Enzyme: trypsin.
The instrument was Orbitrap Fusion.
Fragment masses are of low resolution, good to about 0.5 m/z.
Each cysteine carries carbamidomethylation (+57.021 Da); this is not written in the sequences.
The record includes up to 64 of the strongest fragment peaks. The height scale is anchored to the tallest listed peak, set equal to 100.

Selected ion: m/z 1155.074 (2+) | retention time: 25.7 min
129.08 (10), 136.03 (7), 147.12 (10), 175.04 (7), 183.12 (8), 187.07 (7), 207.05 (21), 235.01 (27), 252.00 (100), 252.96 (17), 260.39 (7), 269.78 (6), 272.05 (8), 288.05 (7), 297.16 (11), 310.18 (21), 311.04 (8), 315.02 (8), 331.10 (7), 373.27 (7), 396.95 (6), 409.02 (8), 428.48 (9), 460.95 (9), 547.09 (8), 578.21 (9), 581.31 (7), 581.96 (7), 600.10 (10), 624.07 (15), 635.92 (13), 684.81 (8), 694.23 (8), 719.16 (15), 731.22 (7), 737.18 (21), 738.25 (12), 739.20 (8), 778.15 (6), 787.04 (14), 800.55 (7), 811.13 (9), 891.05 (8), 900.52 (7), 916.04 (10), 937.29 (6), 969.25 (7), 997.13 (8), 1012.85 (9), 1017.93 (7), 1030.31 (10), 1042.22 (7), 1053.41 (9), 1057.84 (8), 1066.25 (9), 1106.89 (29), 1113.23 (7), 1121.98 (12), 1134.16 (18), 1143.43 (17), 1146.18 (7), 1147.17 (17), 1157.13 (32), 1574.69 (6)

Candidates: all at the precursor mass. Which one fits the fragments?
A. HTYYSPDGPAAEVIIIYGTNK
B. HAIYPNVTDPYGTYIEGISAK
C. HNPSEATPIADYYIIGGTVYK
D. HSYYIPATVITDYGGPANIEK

The answer is C. How many b and y ions does each candidate match? 2 for A, 3 for B, 10 for C and 4 for D.

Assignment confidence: 99%
Interpreted peaks:
mz,ion
147.12,y1
310.18,y2
409.02,y3
624.07,y6
937.29,y17^2
252.00,b2
635.92,b6
129.08,y1-18
235.01,b2-17
331.10,b3-18
547.09,b5-18
719.16,b7-18
737.18,b7 or y7
787.04,y14^2 or b14^2
1146.18,precursor-18^2
136.03,immonium Y